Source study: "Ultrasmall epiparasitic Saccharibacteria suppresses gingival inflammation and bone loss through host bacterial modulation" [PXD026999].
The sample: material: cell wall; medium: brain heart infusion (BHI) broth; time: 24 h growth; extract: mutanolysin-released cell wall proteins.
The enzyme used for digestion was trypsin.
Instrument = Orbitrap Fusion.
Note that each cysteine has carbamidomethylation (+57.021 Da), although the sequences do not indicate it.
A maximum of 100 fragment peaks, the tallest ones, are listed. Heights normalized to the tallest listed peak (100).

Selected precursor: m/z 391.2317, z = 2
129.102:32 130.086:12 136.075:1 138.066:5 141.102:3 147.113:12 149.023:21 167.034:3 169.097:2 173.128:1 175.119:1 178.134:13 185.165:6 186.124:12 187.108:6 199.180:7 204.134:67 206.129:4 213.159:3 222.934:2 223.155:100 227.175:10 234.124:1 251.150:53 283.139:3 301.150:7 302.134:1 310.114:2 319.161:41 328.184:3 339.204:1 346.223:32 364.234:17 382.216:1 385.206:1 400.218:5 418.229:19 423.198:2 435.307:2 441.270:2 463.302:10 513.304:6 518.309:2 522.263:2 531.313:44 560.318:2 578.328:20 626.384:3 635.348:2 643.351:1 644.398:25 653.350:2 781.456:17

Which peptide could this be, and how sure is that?
HILVDGK
P(correct): 99%

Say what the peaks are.
129.102 y1-H2O, 130.086 y1-NH3, 147.113 y1, 185.165 LV-CO internal, 186.124 y2-H2O, 187.108 y2-NH3, 199.180 IL-CO internal, 204.134 y2, 213.159 LV internal, 223.155 a2, 227.175 IL internal, 251.150 b2, 301.150 y3-H2O, 302.134 y3-NH3, 319.161 y3, 328.184 LVD internal, 346.223 b3-H2O, 364.234 b3, 385.206 LVDG internal, 400.218 y4-H2O, 418.229 y4, 435.307 a4, 441.270 ILVD internal, 463.302 b4, 513.304 y5-H2O, 531.313 y5, 560.318 b5-H2O, 578.328 b5, 626.384 y6-H2O, 635.348 b6, 644.398 y6, 781.456 precursor

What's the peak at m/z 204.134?
The peak at m/z 204.134 comes from y2, that is, the last 2 residues (GK), charge 1+.

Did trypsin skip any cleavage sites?
It has none.

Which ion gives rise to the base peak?
The signal at m/z 223.155 corresponds to a2, namely the first 2 residues (HI), charge 1+, minus CO.